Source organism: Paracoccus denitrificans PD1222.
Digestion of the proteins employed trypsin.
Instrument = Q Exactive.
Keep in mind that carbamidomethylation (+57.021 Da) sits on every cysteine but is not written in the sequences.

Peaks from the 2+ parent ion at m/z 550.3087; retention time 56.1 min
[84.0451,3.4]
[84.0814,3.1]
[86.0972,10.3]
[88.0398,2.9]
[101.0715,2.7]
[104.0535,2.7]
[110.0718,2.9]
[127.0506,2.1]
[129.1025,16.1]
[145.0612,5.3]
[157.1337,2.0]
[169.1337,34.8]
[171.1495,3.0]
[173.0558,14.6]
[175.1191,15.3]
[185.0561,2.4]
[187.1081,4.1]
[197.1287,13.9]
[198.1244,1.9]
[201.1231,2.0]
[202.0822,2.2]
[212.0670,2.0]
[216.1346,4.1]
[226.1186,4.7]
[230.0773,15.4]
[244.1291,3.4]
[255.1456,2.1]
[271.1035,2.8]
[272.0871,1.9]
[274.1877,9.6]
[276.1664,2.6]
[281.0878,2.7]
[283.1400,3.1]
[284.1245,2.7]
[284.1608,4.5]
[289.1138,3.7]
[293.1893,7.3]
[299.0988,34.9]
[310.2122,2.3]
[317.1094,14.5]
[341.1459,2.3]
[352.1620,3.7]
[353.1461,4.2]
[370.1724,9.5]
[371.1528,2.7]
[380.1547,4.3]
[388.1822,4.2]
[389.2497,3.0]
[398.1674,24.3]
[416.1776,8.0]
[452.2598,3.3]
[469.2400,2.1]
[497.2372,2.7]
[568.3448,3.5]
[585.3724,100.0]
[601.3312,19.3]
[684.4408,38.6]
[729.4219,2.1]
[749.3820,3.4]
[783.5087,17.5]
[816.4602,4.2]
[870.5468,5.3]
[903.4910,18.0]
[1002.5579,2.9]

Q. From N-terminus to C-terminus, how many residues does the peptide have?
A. Residue count: 11.

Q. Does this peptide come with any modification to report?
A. Nope.

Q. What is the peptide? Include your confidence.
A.
1) DGGSVVPVLTR | secure, 99%

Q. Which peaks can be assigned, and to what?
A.
- immonium L/I, 86.0972
- a1, 88.0398
- a2, 145.0612
- VP-28 internal, 169.1337
- b2, 173.0558
- y1, 175.1191
- SV internal, 187.1081
- VP internal, 197.1287
- a3, 202.0822
- b3-18, 212.0670
- GSV-18 internal, 226.1186
- b3, 230.0773
- GSV internal, 244.1291
- y2, 276.1664
- a4, 289.1138
- y5^2, 293.1893
- b4-18, 299.0988
- PVL internal, 310.2122
- b4, 317.1094
- a5, 388.1822
- y3, 389.2497
- b5-18, 398.1674
- b5, 416.1776
- b6-18, 497.2372
- y5-17, 568.3448
- y5, 585.3724
- y6, 684.4408
- y7, 783.5087
- y8, 870.5468

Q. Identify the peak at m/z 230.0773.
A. The signal at m/z 230.0773 is annotated b3: the first 3 residues (DGG), charge 1+.

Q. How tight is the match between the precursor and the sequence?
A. Using the theoretical m/z of 550.3089, one obtains an error of -0.4 ppm.

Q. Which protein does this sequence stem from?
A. Coenzyme A biosynthesis bifunctional protein CoaBC (coaBC, A1B934), residues 41 to 51.

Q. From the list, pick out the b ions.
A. b2, b3, b4 and b5.